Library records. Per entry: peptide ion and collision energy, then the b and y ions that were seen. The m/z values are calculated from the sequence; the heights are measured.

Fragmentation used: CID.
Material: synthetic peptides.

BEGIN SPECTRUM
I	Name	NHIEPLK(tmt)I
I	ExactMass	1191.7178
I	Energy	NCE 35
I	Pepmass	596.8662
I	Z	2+
# m/z (Th);I(rel);annotation
247.622;2.0;b4++
252.109;41.0;b2
350.252;1.0;y4++
352.690;3.0;b6++
365.193;48.0;b3
414.773;7.0;y5++
471.315;5.0;y6++
489.360;24.0;y2
494.236;67.0;b4
531.319;73.0;b7++
539.845;36.0;y7++
591.289;5.0;b5
699.497;100.0;y4
704.373;4.0;b6
828.539;87.0;y5
941.623;56.0;y6
END SPECTRUM

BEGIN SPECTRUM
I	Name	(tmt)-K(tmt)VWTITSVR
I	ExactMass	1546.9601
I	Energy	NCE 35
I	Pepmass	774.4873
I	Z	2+
# m/z (Th);I(rel);annotation
231.637;2.9;y4++
274.187;2.9;y2
361.219;10.3;y3
431.743;1.5;y7++
462.267;10.3;y4
487.315;50.0;b4++
543.857;100.0;b5++
575.351;10.3;y5
587.428;70.6;b1
594.381;33.8;b6++
637.897;29.4;b7++
676.399;19.1;y6
686.497;35.3;b2
687.431;33.8;b8++
862.478;41.2;y7
872.576;20.6;b3
961.547;63.2;y8
973.624;22.1;b4
1086.708;19.1;b5
1187.755;16.2;b6
1274.787;13.2;b7
1373.856;26.5;b8
END SPECTRUM

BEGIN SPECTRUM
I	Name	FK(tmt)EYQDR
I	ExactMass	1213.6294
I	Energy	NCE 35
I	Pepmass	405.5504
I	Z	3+
# m/z (Th);I(rel);annotation
175.119;19.0;y1
209.606;3.0;y3++
253.170;50.0;b2++
290.146;34.0;y2
291.138;32.0;y4++
317.692;42.0;b3++
355.659;24.0;y5++
399.223;26.0;b4++
418.204;84.0;y3
463.253;6.0;b5++
505.334;100.0;b2
520.766;12.0;b6++
534.288;44.0;y6++
581.268;53.0;y4
634.376;35.0;b3
710.310;41.0;y5
END SPECTRUM

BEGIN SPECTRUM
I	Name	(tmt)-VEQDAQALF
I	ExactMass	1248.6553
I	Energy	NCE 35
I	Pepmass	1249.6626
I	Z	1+
# m/z (Th);I(rel);annotation
458.281;5.0;b2
586.340;5.0;b3
701.367;42.0;b4
772.404;15.0;b5
900.462;47.0;b6
971.500;77.0;b7
1084.584;100.0;b8
END SPECTRUM

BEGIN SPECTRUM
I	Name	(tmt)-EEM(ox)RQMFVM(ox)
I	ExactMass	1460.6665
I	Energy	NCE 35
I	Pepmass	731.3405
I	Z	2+
# m/z (Th);I(rel);annotation
488.255;12.5;b2
599.283;25.0;b7++
635.291;25.0;b3
648.818;100.0;b8++
END SPECTRUM